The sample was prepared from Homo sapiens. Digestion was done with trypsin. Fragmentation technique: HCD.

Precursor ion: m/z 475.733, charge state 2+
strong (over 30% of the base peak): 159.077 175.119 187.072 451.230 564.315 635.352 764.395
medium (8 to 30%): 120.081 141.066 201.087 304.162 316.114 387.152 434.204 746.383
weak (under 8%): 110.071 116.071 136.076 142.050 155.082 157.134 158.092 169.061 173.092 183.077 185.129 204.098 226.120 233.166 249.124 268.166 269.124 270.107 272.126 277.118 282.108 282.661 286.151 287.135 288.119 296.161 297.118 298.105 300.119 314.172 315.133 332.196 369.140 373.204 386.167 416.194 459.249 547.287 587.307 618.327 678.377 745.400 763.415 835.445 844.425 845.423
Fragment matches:
120.081  immonium F
157.134  int(AI-CO)
158.092  y1-NH3
159.077  a2
169.061  b2-H2O
173.092  int(AQ[Deamidated]-CO)
175.119  y1
185.129  int(AI)
187.072  b2
201.087  int(AQ[Deamidated])
249.124  int(FE-CO)
272.126  int(AQ[Deamidated]A)
277.118  int(FE)
282.661  y4++
286.151  y2-H2O
287.135  y2-NH3
288.119  a3
298.105  b3-H2O
304.162  y2
314.172  int(Q[Deamidated]AI)
316.114  b3
332.196  int(AIF)
369.140  b4-H2O
387.152  b4
434.204  y3-NH3
451.230  y3
547.287  y4-NH3
564.315  y4
618.327  y5-NH3
635.352  y5
746.383  y6-H2O
764.395  y6
Putative IDs:
- DAQ[Deamidated]AIFER	99%
PTMs: deamidation on Q3; Elemental formula: C41H63N11O15; Theoretical neutral mass: 949.4505 Da; Protein match: E3 ubiquitin-protein ligase RNF113A (RNF113A, O15541); Residues: 129-136; Taxon: Homo sapiens; Observed mass: 949.451 Da; Stretches of unproven order: D1-A2